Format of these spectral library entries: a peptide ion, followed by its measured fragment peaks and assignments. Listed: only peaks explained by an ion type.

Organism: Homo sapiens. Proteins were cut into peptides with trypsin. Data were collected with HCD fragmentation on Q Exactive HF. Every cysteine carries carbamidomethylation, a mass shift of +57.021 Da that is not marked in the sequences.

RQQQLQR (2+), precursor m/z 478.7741
```
84.045 -- 218 "immonium Q-NH3"
86.097 -- 472 "immonium L/I"
101.071 -- 373 "immonium Q"
112.087 -- 177 "immonium R-NH3"
158.093 -- 125 "y1-NH3"
175.119 -- 963 "y1"
470.264 -- 1000 "precursor-NH3²⁺"
541.285 -- 153 "b4"
654.369 -- 138 "b5"
782.428 -- 140 "b6"
```
P(correct): 85%